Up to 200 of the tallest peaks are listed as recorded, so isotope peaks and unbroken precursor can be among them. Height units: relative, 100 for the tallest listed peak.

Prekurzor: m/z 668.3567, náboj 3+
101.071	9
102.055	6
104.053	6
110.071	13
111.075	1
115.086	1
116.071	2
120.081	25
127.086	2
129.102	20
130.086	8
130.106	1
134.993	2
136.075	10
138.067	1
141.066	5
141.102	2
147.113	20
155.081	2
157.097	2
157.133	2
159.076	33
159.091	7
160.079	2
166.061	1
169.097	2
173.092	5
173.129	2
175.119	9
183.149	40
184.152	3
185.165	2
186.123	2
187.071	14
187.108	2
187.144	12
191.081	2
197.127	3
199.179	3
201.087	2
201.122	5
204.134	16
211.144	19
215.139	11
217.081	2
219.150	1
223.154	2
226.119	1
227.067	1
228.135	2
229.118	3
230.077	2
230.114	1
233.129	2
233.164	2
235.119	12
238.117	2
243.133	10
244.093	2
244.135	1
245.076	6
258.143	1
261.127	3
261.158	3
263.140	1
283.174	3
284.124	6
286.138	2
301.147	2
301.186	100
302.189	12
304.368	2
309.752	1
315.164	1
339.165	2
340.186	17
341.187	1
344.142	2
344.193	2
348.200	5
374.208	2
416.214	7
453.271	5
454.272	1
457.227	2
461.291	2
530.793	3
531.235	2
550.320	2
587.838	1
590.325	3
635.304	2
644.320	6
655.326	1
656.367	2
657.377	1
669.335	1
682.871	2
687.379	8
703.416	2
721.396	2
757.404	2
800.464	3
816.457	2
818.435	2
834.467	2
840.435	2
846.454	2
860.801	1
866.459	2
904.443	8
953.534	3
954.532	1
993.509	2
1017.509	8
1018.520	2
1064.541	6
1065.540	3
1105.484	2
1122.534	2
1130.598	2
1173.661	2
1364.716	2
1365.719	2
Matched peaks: 147.113 y1 +K | 204.134 y2 +G | 301.186 y3 +P | 416.214 y4 +D | 531.235 y5 +D | 644.320 y6 +I | 757.404 y7 +I | 904.443 y8 +M(ox) | 1017.509 y9 +I | 1130.598 y10 +I | 1364.716 y12 +PH | 682.871 y12^2+ | 187.071 b2 +DA | 284.124 b3 +P | 550.320 b10^2+ | 129.102 y1-H2O | 130.086 y1-NH3 | 186.123 y2-H2O | 187.108 y2-NH3 | 283.174 y3-H2O | 953.534 y9-CH4SO | 159.076 a2 | 127.086 int PG-CO | 141.102 int AP-CO | 155.081 int PG | 169.097 int AP | 183.149 int PL-CO | 201.122 int ID-CO | 211.144 int PL | 215.139 int LE-CO | 229.118 int ID | 235.119 int PH | 243.133 int LE | 261.127 int IM(ox) | 340.186 int PLE | 344.142 int IDD | 348.200 int LPH | 374.208 int IIM(ox) | 453.271 int PLEL | 457.227 int IIDD | 687.379 int PLELPH | 102.055 immonium E | 104.053 immonium M | 110.071 immonium H | 111.075 immonium H M+1 | 130.106 y1-H2O M+1 | 160.079 a2 M+1 | 184.152 int PL-CO M+1 | 244.135 int LE M+1 | 302.189 y3 M+1 | 341.187 int PLE M+1 | 454.272 int PLEL M+1 | 954.532 y9-CH4SO M+1 | 1018.520 y9 M+1 | 1365.719 y12 M+1
Best match: DAPLELPHIIM(ox)IIDDPGK (prob. 0.99)
Precursor error: +1.9 ppm
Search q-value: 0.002
Measured neutral mass: 2002.048 Da
Residues whose order the peaks leave open: D1-A2, L4-L6, P7-H8

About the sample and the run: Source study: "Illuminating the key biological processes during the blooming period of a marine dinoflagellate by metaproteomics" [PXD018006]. Sample species: Prorocentrum donghaiense. Recorded for this sample: material: cells (field phytoplankton); setting: coastal sea, dinoflagellate bloom area; extract: tryptic peptides, high-pH reversed-phase fraction. The peptides come from proteins digested with trypsin. Setup: Q Exactive HF, HCD.